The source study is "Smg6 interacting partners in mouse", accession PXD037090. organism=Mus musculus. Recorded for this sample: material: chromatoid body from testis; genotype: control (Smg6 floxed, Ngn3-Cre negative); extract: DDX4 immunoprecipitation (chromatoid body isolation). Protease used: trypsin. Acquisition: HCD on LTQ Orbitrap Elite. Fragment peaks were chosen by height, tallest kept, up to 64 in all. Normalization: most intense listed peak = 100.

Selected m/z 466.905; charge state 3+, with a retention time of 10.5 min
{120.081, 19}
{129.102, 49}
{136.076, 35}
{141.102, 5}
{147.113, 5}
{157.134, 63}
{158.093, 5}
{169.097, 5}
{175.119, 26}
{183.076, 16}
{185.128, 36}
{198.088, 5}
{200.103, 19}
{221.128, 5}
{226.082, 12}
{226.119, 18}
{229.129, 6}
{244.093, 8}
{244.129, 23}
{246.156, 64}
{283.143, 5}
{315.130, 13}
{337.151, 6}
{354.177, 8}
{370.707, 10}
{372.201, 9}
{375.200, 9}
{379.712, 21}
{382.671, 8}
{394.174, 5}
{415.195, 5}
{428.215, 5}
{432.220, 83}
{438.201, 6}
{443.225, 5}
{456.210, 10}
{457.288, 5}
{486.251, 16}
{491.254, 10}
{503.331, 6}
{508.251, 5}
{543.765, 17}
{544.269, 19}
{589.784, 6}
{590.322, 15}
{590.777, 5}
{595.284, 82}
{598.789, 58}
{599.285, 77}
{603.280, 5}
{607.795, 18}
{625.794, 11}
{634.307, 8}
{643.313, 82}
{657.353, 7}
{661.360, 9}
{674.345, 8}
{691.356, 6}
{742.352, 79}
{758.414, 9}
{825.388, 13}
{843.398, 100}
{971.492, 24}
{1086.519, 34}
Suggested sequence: IAQDKTFYGEAR (confident, 99%)
Modified residues: none | Formula: C62H95N17O20 | Monoisotopic mass: 1397.6939 Da | Explained intensity: 77% | Cleavages seen: 11 of 11 | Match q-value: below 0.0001
Annotated peaks: 120.081 is imm. F | 136.076 is imm. Y | 157.134 is a2 | 158.093 is y1-NH3 | 175.119 is y1 | 185.128 is b2 | 200.103 is int(AQ) | 229.129 is y2-NH3 | 244.093 is int(QD) | 244.129 is int(DK) | 246.156 is y2 | 315.130 is int(AQD) | 375.200 is y3 | 415.195 is y4-NH3 | 428.215 is b4 | 432.220 is y4 | 443.225 is int(AQDK) | 486.251 is y8++ | 543.765 is y9++ | 544.269 is y9++ M+1 | 595.284 is y5 | 598.789 is y10-H2O++ | 599.285 is y10-NH3++ | 607.795 is y10++ | 634.307 is y11-H2O++ | 643.313 is y11++ | 657.353 is b6 | 742.352 is y6 | 825.388 is y7-H2O | 843.398 is y7 | 971.492 is y8 | 1086.519 is y9